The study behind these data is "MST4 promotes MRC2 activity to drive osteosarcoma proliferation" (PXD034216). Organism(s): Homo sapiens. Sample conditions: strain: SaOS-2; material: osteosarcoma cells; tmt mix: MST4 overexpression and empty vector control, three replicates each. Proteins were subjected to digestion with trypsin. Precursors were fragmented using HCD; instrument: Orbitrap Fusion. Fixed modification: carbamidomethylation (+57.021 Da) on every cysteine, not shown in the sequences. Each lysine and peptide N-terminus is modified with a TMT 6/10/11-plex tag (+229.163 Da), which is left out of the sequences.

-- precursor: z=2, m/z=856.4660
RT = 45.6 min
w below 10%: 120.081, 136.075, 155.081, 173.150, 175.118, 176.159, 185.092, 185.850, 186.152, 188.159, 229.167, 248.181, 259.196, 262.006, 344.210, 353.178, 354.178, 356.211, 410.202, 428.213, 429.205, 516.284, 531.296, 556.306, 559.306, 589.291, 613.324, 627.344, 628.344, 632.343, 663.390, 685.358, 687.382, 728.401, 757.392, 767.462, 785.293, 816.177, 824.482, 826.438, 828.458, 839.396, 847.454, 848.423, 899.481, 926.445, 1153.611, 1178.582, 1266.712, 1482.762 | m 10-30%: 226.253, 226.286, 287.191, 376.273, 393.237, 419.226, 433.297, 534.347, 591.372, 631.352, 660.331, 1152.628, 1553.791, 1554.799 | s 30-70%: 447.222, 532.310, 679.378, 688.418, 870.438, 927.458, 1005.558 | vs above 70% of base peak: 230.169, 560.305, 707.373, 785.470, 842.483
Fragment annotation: y1 376.273; y2 433.297; y3 534.347; y4 591.372; y5 688.418; y6 785.470; y6²⁺ 393.237; y7 842.483; y8 1005.558; y9 1152.628; b1 287.191; b2 447.222; b3 560.305; b4 707.373; b5 870.438; b6 927.458; b9 1178.582; y6-H2O 767.462; y7-H2O 824.482; b2-H2O 429.205; a1 259.196; a2 419.226; a3 532.310; a4 679.378; parent-H2O²⁺ 847.454; internal GP 155.081; internal PPGT 353.178; internal PPGTG 410.202; imm. F 120.081; imm. Y 136.075; cleaved tag 230.169
Match: GCLFYGPPGTGK - 99%
Mods: only the fixed ones
Calculated monoisotopic mass: 1710.9169 Da
Mass error: +0.3 ppm
Share of listed intensity explained: 78%
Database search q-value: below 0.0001
Precursor neutral mass: 1710.917 Da
Stretches of unproven order: none